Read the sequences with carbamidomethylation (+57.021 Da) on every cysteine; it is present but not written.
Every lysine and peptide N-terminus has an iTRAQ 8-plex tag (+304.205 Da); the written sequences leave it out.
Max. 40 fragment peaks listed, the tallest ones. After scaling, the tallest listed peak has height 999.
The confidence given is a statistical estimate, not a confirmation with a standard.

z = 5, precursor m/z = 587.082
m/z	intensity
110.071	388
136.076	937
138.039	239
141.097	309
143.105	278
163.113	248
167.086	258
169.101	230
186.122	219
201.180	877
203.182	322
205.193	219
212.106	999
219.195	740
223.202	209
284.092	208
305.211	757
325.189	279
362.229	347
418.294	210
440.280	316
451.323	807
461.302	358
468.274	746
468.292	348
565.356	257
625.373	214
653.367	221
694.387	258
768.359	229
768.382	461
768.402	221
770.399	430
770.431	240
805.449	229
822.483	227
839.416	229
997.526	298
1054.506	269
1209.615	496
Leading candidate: GVHGDLNETYFVGNVDEDSQK (0.90)
Monoisotopic mass: 2930.4508 Da
Intensity explained: 34%
Backbone bonds with an ion: 5 of 20
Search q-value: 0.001
Fragment ions: 136.076 = imm. Y, 451.323 = y1, 305.211 = cleaved tag, 1209.615 = b9-H2O, 770.399 = b5, 110.071 = imm. H, 461.302 = b2, 362.229 = b1, 997.526 = b7, 325.189 = y3-NH3^2

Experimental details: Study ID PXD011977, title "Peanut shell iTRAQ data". Biological source: Arachis hypogaea. Recorded for this sample: run type: fraction series; material: shell; extract: high-pH reversed-phase peptide fraction; itraq channels: mixed treatment conditions. Proteins were digested with trypsin. Data were collected on TripleTOF 5600.